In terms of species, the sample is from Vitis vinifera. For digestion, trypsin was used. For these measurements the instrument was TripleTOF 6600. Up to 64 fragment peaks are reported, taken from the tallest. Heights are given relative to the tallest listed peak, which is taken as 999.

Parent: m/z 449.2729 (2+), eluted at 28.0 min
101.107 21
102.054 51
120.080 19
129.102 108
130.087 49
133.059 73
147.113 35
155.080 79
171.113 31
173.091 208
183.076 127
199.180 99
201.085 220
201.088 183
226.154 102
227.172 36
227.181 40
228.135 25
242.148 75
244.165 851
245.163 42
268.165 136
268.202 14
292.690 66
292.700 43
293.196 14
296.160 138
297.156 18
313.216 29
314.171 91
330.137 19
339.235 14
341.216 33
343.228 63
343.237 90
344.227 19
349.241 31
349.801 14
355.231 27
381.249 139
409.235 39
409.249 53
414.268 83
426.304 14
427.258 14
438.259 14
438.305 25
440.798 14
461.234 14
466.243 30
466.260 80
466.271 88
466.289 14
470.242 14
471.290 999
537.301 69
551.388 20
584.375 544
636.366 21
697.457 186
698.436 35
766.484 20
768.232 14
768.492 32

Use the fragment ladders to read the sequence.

The precursor has m/z 449.2729 and charge 2+, which gives a neutral mass of 896.531 Da.

The y ions, taken from the C-terminus, build up from water plus a proton (19.018):
y1 147.113: +128.095 = K
y2 244.165: +97.052 = P
y3 343.237: +99.072 = V
y4 414.268: +71.031 = A
y5 471.290: +57.022 = G
y6 584.375: +113.085 = L/I
y7 697.457: +113.082 = L/I
y8 768.492: +71.035 = A
What remains between the final y ion and the whole peptide (MH+)? 129.05 = E

In the b series, reading runs from the N-terminus and begins at a proton (1.007):
b2 201.088: +200.081 = a gap (could be A + E, in either order)
b3 314.171: +113.083 = L/I
b4 427.258: +113.087 = L/I

The peptide that matches is EAIIGAVPK, with a calculated mass of 896.533 Da. Caveat: nothing in these steps tells L from I.

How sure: confident, 99%
Marked peaks:
101.11 imm(K)
102.05 a1
129.10 y1-H2O
130.09 y1-NH3
147.11 y1
171.11 IG internal
173.09 a2
183.08 b2-H2O
199.18 II-CO internal
201.09 b2
226.15 y2-H2O
227.17 II internal
228.14 GAV internal
242.15 IGA internal
244.17 y2
268.17 AVP internal
292.69 y6++
293.20 y6++ isotope
296.16 b3-H2O
314.17 b3
341.22 IGAV internal
343.24 y3
349.24 y7++
355.23 AIIG internal
409.25 b4-H2O
414.27 y4
427.26 b4
466.27 b5-H2O
471.29 y5
537.30 b6-H2O
584.38 y6
636.37 b7-H2O
697.46 y7
768.49 y8